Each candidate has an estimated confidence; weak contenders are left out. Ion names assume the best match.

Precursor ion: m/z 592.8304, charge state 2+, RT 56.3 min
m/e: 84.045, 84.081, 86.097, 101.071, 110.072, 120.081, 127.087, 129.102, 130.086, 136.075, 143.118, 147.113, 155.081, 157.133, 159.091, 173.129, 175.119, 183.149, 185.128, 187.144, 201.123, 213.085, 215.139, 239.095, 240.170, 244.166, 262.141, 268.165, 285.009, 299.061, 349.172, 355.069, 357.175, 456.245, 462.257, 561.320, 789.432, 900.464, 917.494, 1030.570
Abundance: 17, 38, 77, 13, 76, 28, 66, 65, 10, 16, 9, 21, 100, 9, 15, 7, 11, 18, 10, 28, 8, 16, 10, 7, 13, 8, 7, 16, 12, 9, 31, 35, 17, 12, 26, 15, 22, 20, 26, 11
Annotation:
ion	m/z
y1	147.113
y2	262.141
y3	349.172
y4	462.257
y5	561.320
y7	789.432
y8	917.494
y9	1030.570
b2	155.081
b3	268.165
y1-H2O	129.102
y1-NH3	130.086
y8-NH3	900.464
a2	127.087
a3	240.170
internal IS-CO	173.129
internal IS	201.123
internal IQD	357.175
internal QDIV	456.245
imm. Q-NH3	84.045
imm. K-NH3	84.081
imm. L/I	86.097
imm. Q	101.071
Possible sequences:
* GPIQDIVISDK 99%
Modifications: none
Molecular formula: C52H89N13O18
Precursor error: +1.2 ppm
Share of listed intensity explained: 67%
Cleavages seen: 8 of 10
Protein match: Vitellogenin domain-containing protein (DPMN_085284, A0A9D3YGL5)
Location: 18-28
Species: Dreissena polymorpha
Observed mass: 1183.646 Da
Stretches of unproven order: G1-P2, D5-I6

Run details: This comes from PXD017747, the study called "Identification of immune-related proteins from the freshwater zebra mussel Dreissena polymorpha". Sample origin: Dreissena polymorpha. The digesting enzyme was trypsin. MS instrument: Q Exactive HF.